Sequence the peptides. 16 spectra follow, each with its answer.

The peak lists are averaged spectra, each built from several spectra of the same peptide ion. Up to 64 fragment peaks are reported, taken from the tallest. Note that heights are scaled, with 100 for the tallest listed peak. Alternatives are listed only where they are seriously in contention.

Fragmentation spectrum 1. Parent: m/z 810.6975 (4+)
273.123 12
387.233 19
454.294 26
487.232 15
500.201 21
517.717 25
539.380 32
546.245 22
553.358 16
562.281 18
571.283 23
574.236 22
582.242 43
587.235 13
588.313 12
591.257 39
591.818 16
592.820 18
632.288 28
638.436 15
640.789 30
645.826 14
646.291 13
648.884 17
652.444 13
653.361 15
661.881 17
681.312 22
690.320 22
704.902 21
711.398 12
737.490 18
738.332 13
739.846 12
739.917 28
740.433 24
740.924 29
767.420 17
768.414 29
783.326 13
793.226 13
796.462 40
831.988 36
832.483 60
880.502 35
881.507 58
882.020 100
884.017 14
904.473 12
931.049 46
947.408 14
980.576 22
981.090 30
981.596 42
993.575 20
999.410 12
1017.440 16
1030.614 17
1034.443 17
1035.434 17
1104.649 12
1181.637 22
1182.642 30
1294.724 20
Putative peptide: EANKQN[Deamidated]GGFSFVVVVAIALLGMLLGYIMKR
Estimated confidence: strong
Other possibilities: EAN[Deamidated]KQNGGFSFVVVVAIALLGMLLGYIMKR, very weak
The fragments leave the site open.
Peak annotations (best match):
- 767.420: y6
- 880.502: y7
- 993.575: y8
- 1181.637: y10
- 1294.724: y11
- 739.917: y13(2+)
- 796.462: y14(2+)
- 831.988: y15(2+)
- 881.507: y16(2+)
- 931.049: y17(2+)
- 980.576: y18(2+)
- 571.283: b5
- 947.408: b9
- 1034.443: b10
- 517.717: b10(2+)
- 591.257: b11(2+)
- 640.789: b12(2+)
- 690.320: b13(2+)
- 739.846: b14(2+)
- 783.326: b8-17
- 1017.440: b10-17
- 582.242: b11-18(2+)
- 632.288: b12-17(2+)
- 681.312: b13-18(2+)
- 832.483: y15(2+) M+1
- 882.020: y16(2+) M+1
- 981.090: y18(2+) M+1
- 981.596: y18(2+) M+2
- 1035.434: b10 M+1
- 1182.642: y10 M+1

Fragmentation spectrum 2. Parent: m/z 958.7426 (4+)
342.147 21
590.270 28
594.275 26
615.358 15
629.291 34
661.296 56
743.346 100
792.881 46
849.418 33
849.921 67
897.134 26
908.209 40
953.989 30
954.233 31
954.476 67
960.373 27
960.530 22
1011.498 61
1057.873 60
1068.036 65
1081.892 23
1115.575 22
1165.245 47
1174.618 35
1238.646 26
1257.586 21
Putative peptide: FGHFTAPLDEAAVEVILDLSGRPHLSC[Carbamidomethyl]GLDIPTQR
Estimated confidence: strong
Other possibilities: none close
Peak annotations:
- 953.989: y17(2+)
- 1011.498: y18(2+)
- 1068.036: y19(2+)
- 1238.646: y22(2+)
- 1057.873: y29(3+)
- 342.147: b3
- 590.270: b5
- 661.296: b6
- 1257.586: b12
- 629.291: b12(2+)
- 743.346: b14(2+)
- 792.881: b15(2+)
- 849.418: b16(2+)
- 1115.575: y20-18(2+)
- 954.233: p-18(4+)
- 954.476: p-17(4+)
- 849.921: b16(2+) M+1

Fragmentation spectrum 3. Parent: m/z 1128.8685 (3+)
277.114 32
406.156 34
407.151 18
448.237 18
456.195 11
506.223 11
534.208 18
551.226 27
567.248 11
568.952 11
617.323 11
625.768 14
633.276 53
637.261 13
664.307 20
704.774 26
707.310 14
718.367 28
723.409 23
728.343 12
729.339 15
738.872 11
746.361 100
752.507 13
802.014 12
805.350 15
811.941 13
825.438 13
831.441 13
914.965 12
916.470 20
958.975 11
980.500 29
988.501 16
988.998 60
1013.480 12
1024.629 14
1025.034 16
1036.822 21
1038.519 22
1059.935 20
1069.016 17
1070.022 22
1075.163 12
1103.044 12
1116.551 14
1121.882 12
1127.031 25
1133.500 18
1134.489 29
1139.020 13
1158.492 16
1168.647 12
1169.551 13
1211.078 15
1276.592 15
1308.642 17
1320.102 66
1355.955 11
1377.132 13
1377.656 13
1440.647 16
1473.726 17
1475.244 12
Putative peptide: FEEVQLPLLVVHGAEDTVC[Carbamidomethyl]DPAC[Carbamidomethyl]VEELC[Carbamidomethyl]R
Estimated confidence: strong
Other possibilities: none close
Peak annotations:
- 448.237: y3
- 1133.500: y9
- 567.248: y9(2+)
- 704.774: y11(2+)
- 1158.492: y20(2+)
- 1320.102: y23(2+)
- 1440.647: y25(2+)
- 1036.822: y27(3+)
- 277.114: b2
- 406.156: b3
- 633.276: b5
- 746.361: b6
- 1168.647: b10
- 831.441: b15(2+)
- 988.998: b18(2+)
- 1069.016: b19(2+)
- 728.343: b6-18
- 729.339: b6-17
- 980.500: b18-17(2+)
- 718.367: a6

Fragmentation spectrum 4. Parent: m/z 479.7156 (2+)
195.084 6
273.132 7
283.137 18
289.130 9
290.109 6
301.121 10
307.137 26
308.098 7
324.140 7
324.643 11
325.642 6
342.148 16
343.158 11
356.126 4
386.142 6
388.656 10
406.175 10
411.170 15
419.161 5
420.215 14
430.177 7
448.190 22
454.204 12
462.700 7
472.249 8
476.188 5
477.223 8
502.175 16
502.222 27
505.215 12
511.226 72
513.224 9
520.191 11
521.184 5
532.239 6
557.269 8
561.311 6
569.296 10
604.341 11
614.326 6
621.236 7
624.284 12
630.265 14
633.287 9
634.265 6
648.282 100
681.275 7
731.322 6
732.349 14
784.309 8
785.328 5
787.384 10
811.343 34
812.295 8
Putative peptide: FYHGFC[Carbamidomethyl]K
Estimated confidence: very strong
Other possibilities: none close
Peak annotations:
- 307.137: y2
- 454.204: y3
- 511.226: y4
- 648.282: y5
- 324.643: y5(2+)
- 811.343: y6
- 406.175: y6(2+)
- 448.190: b3
- 505.215: b4
- 289.130: y2-18
- 290.109: y2-17
- 430.177: b3-18
- 634.265: b5-18
- 283.137: a2
- 477.223: a4
- 195.084: int. HG
- 273.132: int. YH-28
- 301.121: int. YH
- 308.098: int. FC[Carbamidomethyl]
- 342.148: int. HGF
- 502.175: int. HGFC[Carbamidomethyl]

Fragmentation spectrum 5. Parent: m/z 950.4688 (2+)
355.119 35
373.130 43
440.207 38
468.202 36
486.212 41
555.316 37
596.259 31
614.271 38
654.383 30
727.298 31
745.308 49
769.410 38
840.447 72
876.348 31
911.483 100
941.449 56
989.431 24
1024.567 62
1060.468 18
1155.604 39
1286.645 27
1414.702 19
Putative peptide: EQDIQMMLAADVHLGTK
Estimated confidence: very strong
Other possibilities: none close
Peak annotations:
- 555.316: y5
- 654.383: y6
- 769.410: y7
- 840.447: y8
- 911.483: y9
- 1024.567: y10
- 1155.604: y11
- 1286.645: y12
- 1414.702: y13
- 373.130: b3
- 486.212: b4
- 614.271: b5
- 745.308: b6
- 876.348: b7
- 989.431: b8
- 1060.468: b9
- 355.119: b3-18
- 468.202: b4-18
- 596.259: b5-18
- 727.298: b6-18
- 941.449: p-18(2+)

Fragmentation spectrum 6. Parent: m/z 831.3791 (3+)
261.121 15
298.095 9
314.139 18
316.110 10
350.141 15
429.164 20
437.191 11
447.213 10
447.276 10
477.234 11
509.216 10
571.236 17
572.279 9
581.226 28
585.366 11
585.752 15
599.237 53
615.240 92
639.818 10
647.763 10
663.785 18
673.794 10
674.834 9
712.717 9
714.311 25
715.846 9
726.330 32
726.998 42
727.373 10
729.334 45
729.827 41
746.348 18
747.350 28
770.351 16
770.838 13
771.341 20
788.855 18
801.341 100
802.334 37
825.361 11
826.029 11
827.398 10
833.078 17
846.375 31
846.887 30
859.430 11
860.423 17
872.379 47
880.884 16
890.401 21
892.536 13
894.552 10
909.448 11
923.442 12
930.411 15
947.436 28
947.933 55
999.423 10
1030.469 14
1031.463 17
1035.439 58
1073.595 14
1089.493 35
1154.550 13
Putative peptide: EGEPWPEKPMYLYASVWDASH
Estimated confidence: very strong
Other possibilities: none close
Peak annotations:
- 314.139: y3
- 429.164: y4
- 615.240: y5
- 714.311: y6
- 801.341: y7
- 872.379: y8
- 1035.439: y9
- 770.351: y13(2+)
- 947.436: y16(2+)
- 726.330: y18(3+)
- 316.110: b3
- 599.237: b5
- 729.334: b12(2+)
- 846.375: b14(2+)
- 509.216: y9-18(2+)
- 890.401: y15-17(2+)
- 1031.463: y17-18(2+)
- 298.095: b3-18
- 581.226: b5-18
- 663.785: b11-18(2+)
- 802.334: b13-17(2+)
- 880.884: b15-18(2+)
- 930.411: b16-18(2+)
- 571.236: a5
- 746.348: int. PEKPMY
- 729.827: b12(2+) M+1
- 846.887: b14(2+) M+1
- 947.933: y16(2+) M+1

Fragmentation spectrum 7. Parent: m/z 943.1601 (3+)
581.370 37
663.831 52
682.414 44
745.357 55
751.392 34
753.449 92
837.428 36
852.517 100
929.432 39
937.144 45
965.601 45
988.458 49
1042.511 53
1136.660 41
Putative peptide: EM[Oxidation]QAKPDLIIGNYSDGNLVATLLAHK
Estimated confidence: strong
Other possibilities: none close
Peak annotations:
- 581.370: y5
- 682.414: y6
- 753.449: y7
- 852.517: y8
- 965.601: y9
- 1136.660: y11
- 751.392: y14(2+)
- 929.432: b8
- 1042.511: b9
- 663.831: b12(2+)
- 745.357: b13(2+)
- 988.458: b18(2+)
- 937.144: p-18(3+)

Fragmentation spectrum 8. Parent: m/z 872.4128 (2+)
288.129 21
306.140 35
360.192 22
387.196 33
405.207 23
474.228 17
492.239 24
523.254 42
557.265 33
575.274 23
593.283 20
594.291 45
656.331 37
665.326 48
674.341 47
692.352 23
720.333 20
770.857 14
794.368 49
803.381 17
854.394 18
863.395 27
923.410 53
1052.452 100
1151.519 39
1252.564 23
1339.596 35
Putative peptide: GFTVSTVEEEAAYNAR
Estimated confidence: very strong
Other possibilities: none close
Peak annotations:
- 360.192: y3
- 523.254: y4
- 594.291: y5
- 665.326: y6
- 794.368: y7
- 923.410: y8
- 1052.452: y9
- 1151.519: y10
- 1252.564: y11
- 1339.596: y12
- 306.140: b3
- 405.207: b4
- 492.239: b5
- 593.283: b6
- 692.352: b7
- 288.129: b3-18
- 387.196: b4-18
- 474.228: b5-18
- 575.274: b6-18
- 674.341: b7-18
- 803.381: b8-18
- 863.395: p-18(2+)

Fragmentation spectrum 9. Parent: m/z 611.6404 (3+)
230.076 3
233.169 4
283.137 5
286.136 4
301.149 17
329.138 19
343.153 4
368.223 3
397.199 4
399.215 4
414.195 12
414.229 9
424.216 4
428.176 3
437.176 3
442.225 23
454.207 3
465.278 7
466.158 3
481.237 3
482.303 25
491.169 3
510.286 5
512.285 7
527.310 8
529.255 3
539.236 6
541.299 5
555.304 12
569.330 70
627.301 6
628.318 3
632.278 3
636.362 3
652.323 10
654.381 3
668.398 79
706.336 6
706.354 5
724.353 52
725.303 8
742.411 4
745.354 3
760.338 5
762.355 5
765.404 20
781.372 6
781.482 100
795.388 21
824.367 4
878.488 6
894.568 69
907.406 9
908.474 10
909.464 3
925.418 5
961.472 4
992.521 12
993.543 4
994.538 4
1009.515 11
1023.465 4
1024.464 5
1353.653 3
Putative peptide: FLGYEDVTLAPDDHIK
Estimated confidence: very strong
Other possibilities: none close
Peak annotations:
- 627.301: y5
- 724.353: y6
- 795.388: y7
- 908.474: y8
- 1009.515: y9
- 481.237: b4
- 725.303: b6
- 824.367: b7
- 925.418: b8
- 706.336: y6-18
- 907.406: b8-18
- 397.199: int. LAPD
- 909.464: y8 M+1

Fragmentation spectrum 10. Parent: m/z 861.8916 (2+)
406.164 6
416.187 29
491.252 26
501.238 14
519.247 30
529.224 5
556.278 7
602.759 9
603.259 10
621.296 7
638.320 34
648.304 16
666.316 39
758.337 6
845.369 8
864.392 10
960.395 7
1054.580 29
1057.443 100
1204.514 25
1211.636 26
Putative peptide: GGFSGLFPDSSDFAYR
Estimated confidence: strong
Other possibilities: none close
Peak annotations:
- 556.278: y4
- 758.337: y6
- 845.369: y7
- 960.395: y8
- 1057.443: y9
- 529.224: y9(2+)
- 1204.514: y10
- 602.759: y10(2+)
- 406.164: b5
- 519.247: b6
- 666.316: b7
- 501.238: b6-18
- 648.304: b7-18
- 491.252: a6
- 638.320: a7
- 603.259: y10(2+) M+1

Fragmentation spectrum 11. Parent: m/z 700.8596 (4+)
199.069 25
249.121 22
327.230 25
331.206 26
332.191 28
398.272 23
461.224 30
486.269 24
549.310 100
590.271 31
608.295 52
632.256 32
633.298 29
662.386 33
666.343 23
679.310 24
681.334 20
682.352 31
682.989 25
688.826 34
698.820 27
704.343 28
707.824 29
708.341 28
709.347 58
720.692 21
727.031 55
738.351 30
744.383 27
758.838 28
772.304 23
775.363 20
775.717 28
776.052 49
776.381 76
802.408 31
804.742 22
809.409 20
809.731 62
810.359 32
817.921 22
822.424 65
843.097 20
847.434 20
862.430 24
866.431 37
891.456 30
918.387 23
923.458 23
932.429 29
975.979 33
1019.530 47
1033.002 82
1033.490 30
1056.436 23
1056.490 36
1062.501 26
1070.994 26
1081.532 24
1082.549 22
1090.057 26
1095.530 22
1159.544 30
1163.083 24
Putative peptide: GFAVTFINTESVHHQIGAGGDIFAGVR
Estimated confidence: strong
Other possibilities: none close
Peak annotations:
- 331.206: y3
- 549.310: y5
- 662.386: y6
- 891.456: y9
- 1019.530: y11
- 975.979: y19(2+)
- 1033.002: y20(2+)
- 1163.083: y22(2+)
- 775.717: y22(3+)
- 809.409: y23(3+)
- 843.097: b25(3+)
- 1062.501: b10-18
- 332.191: int. IFA
- 461.224: int. SVHH
- 776.052: y22(3+) M+1
- 776.381: y22(3+) M+2
- 1033.490: y20(2+) M+1

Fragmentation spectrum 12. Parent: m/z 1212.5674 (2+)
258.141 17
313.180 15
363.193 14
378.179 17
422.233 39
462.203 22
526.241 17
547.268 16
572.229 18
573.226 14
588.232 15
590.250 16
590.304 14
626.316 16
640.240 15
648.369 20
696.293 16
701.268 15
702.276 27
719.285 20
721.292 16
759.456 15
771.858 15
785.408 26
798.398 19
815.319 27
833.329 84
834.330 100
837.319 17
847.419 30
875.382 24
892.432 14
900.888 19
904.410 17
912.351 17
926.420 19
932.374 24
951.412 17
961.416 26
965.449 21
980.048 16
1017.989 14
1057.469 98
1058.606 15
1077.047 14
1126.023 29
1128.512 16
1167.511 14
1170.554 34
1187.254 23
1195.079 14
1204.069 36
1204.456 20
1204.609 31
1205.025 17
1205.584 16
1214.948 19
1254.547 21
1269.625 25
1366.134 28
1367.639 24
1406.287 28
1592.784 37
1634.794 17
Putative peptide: ELMDTENPPQVLPN[Deamidated]GYVYSEK
Estimated confidence: strong
Other possibilities: none close
Peak annotations:
- 363.193: y3
- 526.241: y4
- 1057.469: y9
- 1170.554: y10
- 1269.625: y11
- 590.250: b5
- 719.285: b6
- 833.329: b7
- 1254.547: b11
- 1367.639: b12
- 258.141: y2-18
- 626.316: y11-18(2+)
- 572.229: b5-18
- 701.268: b6-18
- 815.319: b7-18
- 912.351: b8-18
- 1204.069: p-17(2+)
- 422.233: int. PPQV
- 573.226: b5-18 M+1

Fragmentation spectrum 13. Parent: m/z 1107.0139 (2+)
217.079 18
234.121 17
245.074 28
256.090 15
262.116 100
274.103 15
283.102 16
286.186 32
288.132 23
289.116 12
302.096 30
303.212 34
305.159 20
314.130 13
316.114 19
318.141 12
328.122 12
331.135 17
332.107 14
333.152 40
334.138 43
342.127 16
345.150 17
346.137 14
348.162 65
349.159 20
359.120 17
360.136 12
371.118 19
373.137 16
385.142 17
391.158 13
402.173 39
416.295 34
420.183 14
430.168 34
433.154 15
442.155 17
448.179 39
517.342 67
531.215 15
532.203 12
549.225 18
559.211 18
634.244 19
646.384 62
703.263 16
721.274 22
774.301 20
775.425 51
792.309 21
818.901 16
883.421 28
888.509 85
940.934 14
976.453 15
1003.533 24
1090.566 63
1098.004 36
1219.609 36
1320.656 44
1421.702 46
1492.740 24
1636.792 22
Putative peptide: GGFADEGSATTESDIEETLKR
Estimated confidence: very strong
Other possibilities: none close
Peak annotations:
- 303.212: y2
- 416.295: y3
- 517.342: y4
- 646.384: y5
- 775.425: y6
- 888.509: y7
- 1003.533: y8
- 1090.566: y9
- 1219.609: y10
- 1320.656: y11
- 1421.702: y12
- 1492.740: y13
- 1636.792: y15
- 818.901: y15(2+)
- 883.421: y16(2+)
- 940.934: y17(2+)
- 976.453: y18(2+)
- 262.116: b3
- 333.152: b4
- 448.179: b5
- 634.244: b7
- 721.274: b8
- 792.309: b9
- 286.186: y2-17
- 430.168: b5-18
- 559.211: b6-18
- 703.263: b8-18
- 774.301: b9-18
- 234.121: a3
- 305.159: a4
- 420.183: a5
- 1098.004: p-18(2+)
- 217.079: int. ES
- 245.074: int. DE
- 256.090: int. EGS-18
- 274.103: int. EGS
- 302.096: int. DEG
- 316.114: int. ADE
- 332.107: int. ESD
- 334.138: int. FAD
- 342.127: int. EET-18
- 360.136: int. EET
- 373.137: int. ADEG
- 391.158: int. GFAD
- 433.154: int. TESD

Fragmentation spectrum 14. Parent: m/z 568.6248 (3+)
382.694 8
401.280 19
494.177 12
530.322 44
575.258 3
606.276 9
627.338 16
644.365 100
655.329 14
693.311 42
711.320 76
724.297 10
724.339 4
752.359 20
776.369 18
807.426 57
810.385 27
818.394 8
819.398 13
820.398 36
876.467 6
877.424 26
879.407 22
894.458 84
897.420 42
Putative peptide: EGPKPDSVSYNELIR
Estimated confidence: strong
Other possibilities: none close
Peak annotations:
- 401.280: y3
- 530.322: y4
- 644.365: y5
- 807.426: y6
- 894.458: y7
- 711.320: b7
- 810.385: b8
- 897.420: b9
- 627.338: y5-17
- 877.424: y7-17
- 606.276: b6-18
- 693.311: b7-18
- 879.407: b9-18
- 494.177: int. SYNE

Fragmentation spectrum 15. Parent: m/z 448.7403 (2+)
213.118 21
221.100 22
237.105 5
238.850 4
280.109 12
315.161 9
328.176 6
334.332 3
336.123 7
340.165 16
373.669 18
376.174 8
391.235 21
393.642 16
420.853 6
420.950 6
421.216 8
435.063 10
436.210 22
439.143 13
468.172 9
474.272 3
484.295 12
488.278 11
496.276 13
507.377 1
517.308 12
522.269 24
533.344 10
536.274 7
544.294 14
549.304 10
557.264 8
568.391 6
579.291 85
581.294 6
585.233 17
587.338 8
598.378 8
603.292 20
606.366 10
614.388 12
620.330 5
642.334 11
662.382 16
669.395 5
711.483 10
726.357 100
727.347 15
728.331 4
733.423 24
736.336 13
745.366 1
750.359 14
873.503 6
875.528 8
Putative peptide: GLFGMIMK
Estimated confidence: very strong
Other possibilities: none close
Peak annotations:
- 391.235: y3
- 522.269: y4
- 579.291: y5
- 726.357: y6
- 750.359: b7
- 376.174: int. MIM

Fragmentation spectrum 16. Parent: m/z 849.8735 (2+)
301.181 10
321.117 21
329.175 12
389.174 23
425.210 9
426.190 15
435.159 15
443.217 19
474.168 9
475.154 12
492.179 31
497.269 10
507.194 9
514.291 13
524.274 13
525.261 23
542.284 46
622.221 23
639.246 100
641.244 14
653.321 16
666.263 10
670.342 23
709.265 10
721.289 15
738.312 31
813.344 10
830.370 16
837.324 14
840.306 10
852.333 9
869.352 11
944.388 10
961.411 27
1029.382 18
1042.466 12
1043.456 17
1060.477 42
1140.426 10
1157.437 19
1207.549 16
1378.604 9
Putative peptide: GTAVNVQC[Carbamidomethyl]MVFGNMGN
Estimated confidence: very strong
Other possibilities: none close
Peak annotations:
- 321.117: y3
- 435.159: y4
- 492.179: y5
- 639.246: y6
- 738.312: y7
- 869.352: y8
- 1029.382: y9
- 1157.437: y10
- 329.175: b4
- 443.217: b5
- 542.284: b6
- 670.342: b7
- 830.370: b8
- 961.411: b9
- 1060.477: b10
- 1207.549: b11
- 1378.604: b13
- 475.154: y5-17
- 622.221: y6-17
- 721.289: y7-17
- 852.333: y8-17
- 425.210: b5-18
- 426.190: b5-17
- 524.274: b6-18
- 525.261: b6-17
- 653.321: b7-17
- 813.344: b8-17
- 944.388: b9-17
- 1042.466: b10-18
- 1043.456: b10-17
- 301.181: a4
- 514.291: a6

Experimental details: The sample comes from Zea mays. Fragmentation = CID.